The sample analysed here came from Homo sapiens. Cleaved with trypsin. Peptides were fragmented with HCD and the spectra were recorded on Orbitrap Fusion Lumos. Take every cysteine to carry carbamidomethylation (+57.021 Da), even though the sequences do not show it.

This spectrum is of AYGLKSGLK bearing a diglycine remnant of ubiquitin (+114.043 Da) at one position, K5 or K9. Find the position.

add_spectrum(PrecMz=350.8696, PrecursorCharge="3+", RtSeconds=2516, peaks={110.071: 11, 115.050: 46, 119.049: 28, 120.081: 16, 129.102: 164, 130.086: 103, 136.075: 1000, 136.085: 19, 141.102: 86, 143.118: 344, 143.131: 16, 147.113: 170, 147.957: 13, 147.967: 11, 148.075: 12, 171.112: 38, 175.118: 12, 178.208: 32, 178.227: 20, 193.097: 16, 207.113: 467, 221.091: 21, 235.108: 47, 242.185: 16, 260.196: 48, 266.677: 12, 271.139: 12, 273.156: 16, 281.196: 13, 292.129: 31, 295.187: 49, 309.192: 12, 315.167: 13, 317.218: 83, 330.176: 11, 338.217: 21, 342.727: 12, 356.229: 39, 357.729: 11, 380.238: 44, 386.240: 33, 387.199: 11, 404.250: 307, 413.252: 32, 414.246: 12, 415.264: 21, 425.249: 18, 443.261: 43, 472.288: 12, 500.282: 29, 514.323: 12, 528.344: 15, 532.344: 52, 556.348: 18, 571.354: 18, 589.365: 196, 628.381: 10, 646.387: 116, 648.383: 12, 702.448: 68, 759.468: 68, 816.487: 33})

With the modification at K5, the peptide reads AYGLK[GG]SGLK. Modification at K5 explains y1 at 147.113, y3 at 317.218 and y4 at 404.250; modification at K9 does not.

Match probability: 0.99
Fragment matches: y1 (147.113); y2 (260.196); y3 (317.218); y4 (404.250); y5 (646.387); y6 (759.468); y6 2+ (380.238); y7 (816.487); b2 (235.108); b3 (292.129); y1-H2O (129.102); y1-NH3 (130.086); y2-H2O (242.185); y4-H2O (386.240); y5-H2O (628.381); b4-H2O (387.199); a2 (207.113); internal GL-CO (143.118); internal GL (171.112); internal YG-CO (193.097); internal YG (221.091); internal K[GG]S (330.176); internal LK[GG] (356.229); internal GLK[GG] (413.252); internal LK[GG]S-H2O (425.249); internal LK[GG]S (443.261); internal GLK[GG]S (500.282); Y immonium (136.075)